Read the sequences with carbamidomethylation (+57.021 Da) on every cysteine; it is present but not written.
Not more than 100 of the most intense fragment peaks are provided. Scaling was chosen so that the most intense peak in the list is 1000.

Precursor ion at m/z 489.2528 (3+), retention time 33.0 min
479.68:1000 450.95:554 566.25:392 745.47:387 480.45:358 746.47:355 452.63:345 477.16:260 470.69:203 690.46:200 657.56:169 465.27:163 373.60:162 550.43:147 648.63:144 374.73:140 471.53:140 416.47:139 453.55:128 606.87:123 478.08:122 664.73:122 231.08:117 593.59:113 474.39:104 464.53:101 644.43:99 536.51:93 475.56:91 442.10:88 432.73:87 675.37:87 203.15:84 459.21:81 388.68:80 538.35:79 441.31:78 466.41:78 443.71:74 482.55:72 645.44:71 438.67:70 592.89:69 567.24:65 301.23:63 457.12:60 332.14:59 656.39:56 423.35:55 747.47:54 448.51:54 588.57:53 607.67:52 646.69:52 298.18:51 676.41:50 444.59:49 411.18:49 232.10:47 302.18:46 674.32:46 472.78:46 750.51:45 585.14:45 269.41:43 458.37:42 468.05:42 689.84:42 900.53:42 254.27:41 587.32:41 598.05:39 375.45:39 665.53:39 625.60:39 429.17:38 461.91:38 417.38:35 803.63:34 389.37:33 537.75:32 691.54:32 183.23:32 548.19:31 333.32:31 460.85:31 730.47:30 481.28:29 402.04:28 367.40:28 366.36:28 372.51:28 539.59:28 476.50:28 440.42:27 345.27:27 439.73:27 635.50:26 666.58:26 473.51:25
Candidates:
#1 HCMHPLSVHLTK[+6.0201] (0.99)
Modifications: a heavy SILAC label on K12
Formula: C57[13C]6H102N20O16S2
Monoisotopic mass: 1464.7425 Da
Precursor mass error: -4.1 ppm
Share of listed intensity explained: 22%
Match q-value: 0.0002
From protein: Latent-transforming growth factor beta-binding protein 1 (Ltbp1, Q8CG19)
Taxon: Mus musculus
Measured neutral mass: 1464.737 Da
Annotation:
254.27,y2
690.46,y6
231.08,y6+++
803.63,y7
900.53,y8
450.95,y8++
664.73,y11++
298.18,b2
429.17,b3
566.25,b4
550.43,b9++
606.87,b10++
657.56,b11++
567.24,b4 13C
691.54,y6 13C

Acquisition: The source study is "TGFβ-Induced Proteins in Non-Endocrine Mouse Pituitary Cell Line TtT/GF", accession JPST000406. The sample comes from Mus musculus. Sample conditions: strain: TtT/GF; material: cultured cells; silac mix: vehicle (light) and TGFβ (heavy); fraction: fraction 20. Digest: trypsin. Data acquired on LTQ Orbitrap. MS2 resolution: low (0.5 m/z tolerance).